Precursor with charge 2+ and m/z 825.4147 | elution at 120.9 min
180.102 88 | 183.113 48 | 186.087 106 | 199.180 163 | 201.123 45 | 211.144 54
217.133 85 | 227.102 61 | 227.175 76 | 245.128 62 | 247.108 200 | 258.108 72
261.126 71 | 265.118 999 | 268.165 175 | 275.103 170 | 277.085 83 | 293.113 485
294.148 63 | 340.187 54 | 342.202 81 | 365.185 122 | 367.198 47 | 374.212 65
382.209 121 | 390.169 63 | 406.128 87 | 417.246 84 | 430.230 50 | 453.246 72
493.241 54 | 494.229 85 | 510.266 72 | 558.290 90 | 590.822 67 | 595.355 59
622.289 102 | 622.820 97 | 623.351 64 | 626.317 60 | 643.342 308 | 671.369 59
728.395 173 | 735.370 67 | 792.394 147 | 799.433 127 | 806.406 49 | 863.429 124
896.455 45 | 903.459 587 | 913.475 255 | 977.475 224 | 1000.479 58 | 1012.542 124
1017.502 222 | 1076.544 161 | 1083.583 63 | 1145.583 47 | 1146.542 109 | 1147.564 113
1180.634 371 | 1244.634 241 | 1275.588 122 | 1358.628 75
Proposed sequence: EYIPAVNAGIQEAM(ox)K
Conf.: high, 99%
Other candidates: nothing close
Elemental formula: C72H116N18O24S; Precursor error: +1.1 ppm; Measured neutral mass: 1648.815 Da; Order taken from the database: E1-Y2, P4-A5, M14-K15
What each peak is:
180.102 88 "unassigned" | 183.113 48 "unassigned" | 186.087 106 "unassigned" | 199.180 163 "unassigned" | 201.123 45 "unassigned" | 211.144 54 "unassigned"
217.133 85 "unassigned" | 227.102 61 "unassigned" | 227.175 76 "unassigned" | 245.128 62 "unassigned" | 247.108 200 "unassigned" | 258.108 72 "unassigned"
261.126 71 "unassigned" | 265.118 999 "a2" | 268.165 175 "internal PAV" | 275.103 170 "b2-18" | 277.085 83 "unassigned" | 293.113 485 "b2"
294.148 63 "y2" | 340.187 54 "unassigned" | 342.202 81 "unassigned" | 365.185 122 "y3" | 367.198 47 "unassigned" | 374.212 65 "unassigned"
382.209 121 "internal PAVN" | 390.169 63 "unassigned" | 406.128 87 "unassigned" | 417.246 84 "unassigned" | 430.230 50 "y4-64" | 453.246 72 "internal PAVNA"
493.241 54 "unassigned" | 494.229 85 "y4" | 510.266 72 "internal PAVNAG" | 558.290 90 "y5-64" | 590.822 67 "y12-64^2+" | 595.355 59 "unassigned"
622.289 102 "y5" | 622.820 97 "y12^2+" | 623.351 64 "unassigned" | 626.317 60 "unassigned" | 643.342 308 "unassigned" | 671.369 59 "y6-64"
728.395 173 "y7-64" | 735.370 67 "y6" | 792.394 147 "y7" | 799.433 127 "y8-64" | 806.406 49 "unassigned" | 863.429 124 "y8"
896.455 45 "unassigned" | 903.459 587 "unassigned" | 913.475 255 "y9-64" | 977.475 224 "y9" | 1000.479 58 "unassigned" | 1012.542 124 "y10-64"
1017.502 222 "unassigned" | 1076.544 161 "y10" | 1083.583 63 "y11-64" | 1145.583 47 "unassigned" | 1146.542 109 "unassigned" | 1147.564 113 "unassigned"
1180.634 371 "y12-64" | 1244.634 241 "y12" | 1275.588 122 "unassigned" | 1358.628 75 "unassigned"

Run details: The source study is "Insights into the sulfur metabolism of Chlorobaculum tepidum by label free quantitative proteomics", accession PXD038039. Sample source (organism): Chlorobaculum tepidum TLS. Experimental condition: material: whole cell lysate; time: 20 hours post incubation. The protease here was trypsin. The method of fragmentation was HCD.